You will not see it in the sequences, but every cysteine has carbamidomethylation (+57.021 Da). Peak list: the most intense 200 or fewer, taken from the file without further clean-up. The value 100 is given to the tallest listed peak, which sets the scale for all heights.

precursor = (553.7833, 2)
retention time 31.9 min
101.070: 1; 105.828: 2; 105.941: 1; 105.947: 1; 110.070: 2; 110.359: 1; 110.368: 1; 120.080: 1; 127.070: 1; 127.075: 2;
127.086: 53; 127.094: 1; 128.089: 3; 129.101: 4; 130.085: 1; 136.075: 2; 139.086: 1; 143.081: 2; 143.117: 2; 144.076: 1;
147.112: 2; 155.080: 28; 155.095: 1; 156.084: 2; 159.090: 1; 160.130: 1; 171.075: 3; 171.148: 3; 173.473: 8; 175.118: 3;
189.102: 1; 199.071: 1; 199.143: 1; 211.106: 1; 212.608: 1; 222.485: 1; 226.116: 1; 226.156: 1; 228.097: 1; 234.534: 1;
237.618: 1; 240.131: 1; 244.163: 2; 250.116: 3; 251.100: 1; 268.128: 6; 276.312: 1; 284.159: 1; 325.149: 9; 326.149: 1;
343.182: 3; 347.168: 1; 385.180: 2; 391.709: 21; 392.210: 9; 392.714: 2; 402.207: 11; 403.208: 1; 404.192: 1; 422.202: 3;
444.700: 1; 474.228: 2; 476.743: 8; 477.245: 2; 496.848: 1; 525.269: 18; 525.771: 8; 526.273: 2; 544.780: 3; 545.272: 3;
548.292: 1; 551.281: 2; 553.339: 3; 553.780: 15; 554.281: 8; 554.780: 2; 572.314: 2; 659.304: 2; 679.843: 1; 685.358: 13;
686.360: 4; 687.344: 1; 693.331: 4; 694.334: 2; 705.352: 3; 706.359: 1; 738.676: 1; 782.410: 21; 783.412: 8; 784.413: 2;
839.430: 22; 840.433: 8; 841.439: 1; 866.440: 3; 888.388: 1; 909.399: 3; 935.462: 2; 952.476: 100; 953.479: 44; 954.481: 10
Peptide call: GPP(ox)GPP(ox)GIP(ox)GGR
Estimated probability: 0.75
Assigned peaks:
- 127.086: a2
- 128.089: a2 13C
- 143.081: int P(ox)G-CO
- 155.080: b2
- 156.084: b2 13C
- 171.075: int P(ox)G
- 175.118: y1
- 211.106: int PP(ox)
- 228.097: int P(ox)GG
- 240.131: a3
- 250.116: b3-H2O
- 268.128: b3
- 284.159: int P(ox)GI
- 325.149: b4
- 326.149: b4 13C
- 343.182: y7^2
- 385.180: y4-NH3
- 391.709: y8^2
- 392.210: y8^2 13C
- 392.714: y8^2 13C2
- 402.207: y4
- 403.208: y4 13C
- 404.192: b5-H2O
- 422.202: b5
- 476.743: y10^2
- 477.245: y10^2 13C
- 525.269: y11^2
- 525.771: y11^2 13C
- 526.273: y11^2 13C2
- 544.780: p-H2O^2
- 545.272: p-NH3^2
- 551.281: int P(ox)GPP(ox)GI
- 553.780: p^2
- 554.281: p^2 13C
- 554.780: p^2 13C2
- 572.314: y6
- 685.358: y7
- 686.360: y7 13C
- 687.344: b8-H2O
- 705.352: b8
- 706.359: b8 13C
- 782.410: y8
- 783.412: y8 13C
- 784.413: y8 13C2
- 839.430: y9
- 840.433: y9 13C
- 841.439: y9 13C2
- 952.476: y10
- 953.479: y10 13C
- 954.481: y10 13C2

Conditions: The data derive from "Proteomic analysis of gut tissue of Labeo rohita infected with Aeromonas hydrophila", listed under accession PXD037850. Sample from Labeo rohita. Conditions of this sample: material: intestine tissue; treatment: vehicle (PBS injection); time: 48 hours post infection. The digesting enzyme was trypsin. Data were collected with HCD fragmentation on Orbitrap Fusion.